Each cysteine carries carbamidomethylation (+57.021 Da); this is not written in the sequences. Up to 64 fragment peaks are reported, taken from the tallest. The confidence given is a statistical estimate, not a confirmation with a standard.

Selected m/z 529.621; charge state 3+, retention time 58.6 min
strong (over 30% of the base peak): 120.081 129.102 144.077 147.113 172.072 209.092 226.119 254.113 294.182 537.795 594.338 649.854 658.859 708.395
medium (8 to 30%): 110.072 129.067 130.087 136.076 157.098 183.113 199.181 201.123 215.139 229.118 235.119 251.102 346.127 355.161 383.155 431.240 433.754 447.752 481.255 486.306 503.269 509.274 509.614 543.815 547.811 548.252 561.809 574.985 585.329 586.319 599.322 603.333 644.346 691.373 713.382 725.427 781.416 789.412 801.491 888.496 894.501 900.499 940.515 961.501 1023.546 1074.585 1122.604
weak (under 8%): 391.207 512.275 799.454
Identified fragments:
147.113  y1
294.182  y2
431.240  y3
961.501  y7
481.255  y7(2+)
1074.585  y8
537.795  y8(2+)
594.338  y9(2+)
658.859  y10(2+)
708.395  y11(2+)
172.072  b1
129.102  y1-H2O
130.087  y1-NH3
649.854  y10-H2O(2+)
254.113  b2-NH3
383.155  b3-NH3
144.077  a1
201.123  int VE-CO
229.118  int VE
235.119  int PH
110.072  imm H
120.081  imm F
136.076  imm Y
Candidate: [+43.0058]-QVEILNRYPHFK
P(correct): 99%
Modified residues: carbamylation on the N-terminus; Formula: C73H111N21O19; Monoisotopic mass: 1585.8365 Da; Cleavages seen: 8 of 11

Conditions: Material from Homo sapiens was analysed. Enzymatic digestion was performed using trypsin. Fragmentation was carried out by HCD.